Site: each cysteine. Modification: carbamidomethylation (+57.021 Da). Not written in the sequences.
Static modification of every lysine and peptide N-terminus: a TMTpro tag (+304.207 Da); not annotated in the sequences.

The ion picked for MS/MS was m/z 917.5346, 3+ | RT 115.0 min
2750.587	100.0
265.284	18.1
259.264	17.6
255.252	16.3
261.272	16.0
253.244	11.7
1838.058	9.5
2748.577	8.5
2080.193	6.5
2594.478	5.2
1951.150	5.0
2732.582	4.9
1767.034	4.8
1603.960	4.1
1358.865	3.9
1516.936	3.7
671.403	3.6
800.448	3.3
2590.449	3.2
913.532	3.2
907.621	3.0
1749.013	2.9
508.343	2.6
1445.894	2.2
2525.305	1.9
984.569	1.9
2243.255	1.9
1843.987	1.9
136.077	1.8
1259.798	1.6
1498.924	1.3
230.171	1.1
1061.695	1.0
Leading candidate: GKLPGPTVSASYALEYGK, probability 99%
Formula: C108[13C]21H207N23[15N]6O35; Intensity explained: 62%; Backbone bonds with an ion: 12 of 17; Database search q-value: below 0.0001; Residues the ladder does not order: G1-L3, P4-G5, P6-T7, G17-K18
What each peak is:
m/z 508.343: y2
m/z 671.403: y3
m/z 800.448: y4
m/z 913.532: y5
m/z 984.569: y6
m/z 1843.987: y15
m/z 907.621: b3
m/z 1061.695: b5
m/z 1259.798: b7
m/z 1358.865: b8
m/z 1445.894: b9
m/z 1516.936: b10
m/z 1603.960: b11
m/z 1767.034: b12
m/z 1838.058: b13
m/z 1951.150: b14
m/z 2080.193: b15
m/z 2243.255: b16
m/z 1498.924: b10-H2O
m/z 1749.013: b12-H2O
m/z 2750.587: p
m/z 136.077: immonium Y

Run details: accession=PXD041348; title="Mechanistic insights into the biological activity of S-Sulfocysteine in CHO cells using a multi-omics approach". The sample under study is from Cricetulus griseus. Conditions of this sample: run type: fraction series; strain: CHO-K1 GS; material: cells; extract: tryptic peptides, high pH reversed-phase fraction; fraction: fraction 4. The digest was prepared with trypsin. The peptides were measured on timsTOF Pro.